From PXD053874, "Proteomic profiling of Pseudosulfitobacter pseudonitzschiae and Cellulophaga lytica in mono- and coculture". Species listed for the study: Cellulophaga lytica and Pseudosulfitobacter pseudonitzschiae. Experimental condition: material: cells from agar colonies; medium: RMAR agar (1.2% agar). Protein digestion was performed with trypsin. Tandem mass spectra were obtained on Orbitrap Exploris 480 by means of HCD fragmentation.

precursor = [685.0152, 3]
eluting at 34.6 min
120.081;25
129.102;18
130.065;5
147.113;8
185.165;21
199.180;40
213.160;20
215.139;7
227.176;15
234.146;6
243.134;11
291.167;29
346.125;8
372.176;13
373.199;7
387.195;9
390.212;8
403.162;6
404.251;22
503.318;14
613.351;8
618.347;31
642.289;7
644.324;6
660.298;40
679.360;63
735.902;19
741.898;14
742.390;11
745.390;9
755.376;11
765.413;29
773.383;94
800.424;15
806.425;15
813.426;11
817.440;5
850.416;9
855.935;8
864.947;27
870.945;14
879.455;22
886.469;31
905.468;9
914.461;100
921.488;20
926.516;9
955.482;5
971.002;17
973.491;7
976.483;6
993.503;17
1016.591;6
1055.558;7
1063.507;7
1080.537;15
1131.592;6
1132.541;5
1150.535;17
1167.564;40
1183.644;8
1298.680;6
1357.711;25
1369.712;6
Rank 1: KEESWLISSNNFDVIGSK, 0.99
Modifications: none
Monoisotopic mass: 2052.0164 Da
Backbone bonds with an ion: 13 of 17
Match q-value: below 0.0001
Source protein: Haloacid dehalogenase, type II (Celly_0377, F0RI86)
Protein positions: 167-184
Order not fixed by the main ion series: K1-W5
Assignments: 147.113 y1; 234.146 y2; 291.167 y3; 404.251 y4; 503.318 y5; 618.347 y6; 765.413 y7; 879.455 y8; 993.503 y9; 1080.537 y10; 1167.564 y11; 660.298 b5; 773.383 b6; 886.469 b7; 973.491 b8; 129.102 y1-H2O; 976.483 y9-NH3; 1063.507 y10-NH3; 1150.535 y11-NH3; 642.289 b5-H2O; 755.376 b6-H2O; 955.482 b8-H2O; 745.390 a6; 185.165 int VI-CO; 199.180 int LI-CO; 213.160 int VI; 227.176 int LI; 346.125 int EES; 403.162 int ESW; 120.081 immonium F